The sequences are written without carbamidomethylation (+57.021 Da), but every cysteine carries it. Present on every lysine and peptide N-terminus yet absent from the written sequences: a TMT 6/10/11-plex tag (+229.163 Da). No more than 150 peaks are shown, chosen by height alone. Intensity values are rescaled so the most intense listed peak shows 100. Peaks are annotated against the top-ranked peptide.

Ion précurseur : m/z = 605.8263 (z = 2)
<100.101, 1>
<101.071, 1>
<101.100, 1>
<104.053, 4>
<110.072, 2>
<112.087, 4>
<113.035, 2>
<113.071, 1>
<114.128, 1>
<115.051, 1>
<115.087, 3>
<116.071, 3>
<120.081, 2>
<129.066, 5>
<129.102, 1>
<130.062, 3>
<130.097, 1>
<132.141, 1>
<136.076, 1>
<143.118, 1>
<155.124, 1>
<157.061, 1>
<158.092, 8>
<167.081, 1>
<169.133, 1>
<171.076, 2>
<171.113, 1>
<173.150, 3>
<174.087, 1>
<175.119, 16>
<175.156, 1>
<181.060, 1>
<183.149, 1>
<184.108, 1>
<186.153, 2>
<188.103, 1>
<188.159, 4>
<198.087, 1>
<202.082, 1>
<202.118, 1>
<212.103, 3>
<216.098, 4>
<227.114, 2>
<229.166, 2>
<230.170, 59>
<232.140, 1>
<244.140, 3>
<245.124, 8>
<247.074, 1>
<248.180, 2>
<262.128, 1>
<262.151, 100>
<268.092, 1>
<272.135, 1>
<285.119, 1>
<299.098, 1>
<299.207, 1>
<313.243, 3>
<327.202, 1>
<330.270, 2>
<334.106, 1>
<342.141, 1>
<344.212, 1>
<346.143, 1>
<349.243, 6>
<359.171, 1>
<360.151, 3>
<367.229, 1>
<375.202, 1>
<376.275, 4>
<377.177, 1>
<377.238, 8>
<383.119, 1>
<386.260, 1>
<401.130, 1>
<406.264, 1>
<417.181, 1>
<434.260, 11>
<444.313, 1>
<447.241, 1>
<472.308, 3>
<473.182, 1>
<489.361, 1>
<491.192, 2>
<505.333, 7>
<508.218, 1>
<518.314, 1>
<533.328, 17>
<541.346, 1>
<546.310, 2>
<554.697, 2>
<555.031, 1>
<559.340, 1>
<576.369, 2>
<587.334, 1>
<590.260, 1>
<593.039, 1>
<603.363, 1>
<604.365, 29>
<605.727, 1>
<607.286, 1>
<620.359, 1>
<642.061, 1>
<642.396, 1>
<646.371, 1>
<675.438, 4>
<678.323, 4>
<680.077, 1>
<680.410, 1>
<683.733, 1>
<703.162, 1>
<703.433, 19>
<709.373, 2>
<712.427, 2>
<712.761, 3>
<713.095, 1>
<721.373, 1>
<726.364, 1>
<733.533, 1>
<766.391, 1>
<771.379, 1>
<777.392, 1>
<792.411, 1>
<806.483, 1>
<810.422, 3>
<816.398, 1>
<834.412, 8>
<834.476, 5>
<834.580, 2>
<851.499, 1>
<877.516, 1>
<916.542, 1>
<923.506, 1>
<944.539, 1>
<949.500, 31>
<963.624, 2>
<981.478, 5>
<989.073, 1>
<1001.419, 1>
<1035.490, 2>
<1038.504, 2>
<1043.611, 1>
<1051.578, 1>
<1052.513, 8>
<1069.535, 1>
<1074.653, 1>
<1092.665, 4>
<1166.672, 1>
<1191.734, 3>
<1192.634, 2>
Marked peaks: 175.119 [y1 +R] | 262.151 [y2 +S] | 377.177 [y3 +D] | 508.218 [y4 +M] | 678.323 [y6 +AV] | 777.392 [y7 +V] | 834.412 [y8 +G] | 377.238 [b1 +F] | 434.260 [b2 +G] | 533.328 [b3 +V] | 703.433 [b5 +AV] | 834.476 [b6 +M] | 949.500 [b7 +D] | 158.092 [y1-NH3] | 244.140 [y2-H2O] | 245.124 [y2-NH3] | 359.171 [y3-H2O] | 360.151 [y3-NH3] | 491.192 [y4-NH3] | 590.260 [y5-NH3] | 816.398 [y8-H2O] | 349.243 [a1] | 406.264 [a2] | 505.333 [a3] | 675.438 [a5] | 806.483 [a6] | 143.118 [int. VA-CO] | 171.113 [int. VA] | 247.074 [int. MD] | 327.202 [int. GVAV] | 334.106 [int. MDS] | 346.143 [int. VMD] | 417.181 [int. AVMD] | 104.053 [imm M] | 112.087 [imm R-NH3] | 120.081 [imm F] | 230.170 [cleaved tag]
Possible identities:
* FGVAVMDSR 99%
Chemical formula: C50[13C]4H88N13[15N]O15S
Monoisotopic mass: 1209.6379 Da
Error: +0.1 ppm
Cleavages seen: 7 of 8
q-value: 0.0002
Taxon: Staphylococcus aureus
Measured neutral mass: 1209.638 Da

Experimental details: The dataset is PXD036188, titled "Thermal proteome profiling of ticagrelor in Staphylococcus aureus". This one is from Staphylococcus aureus. The peptides result from digestion with trypsin. The data come from Q Exactive.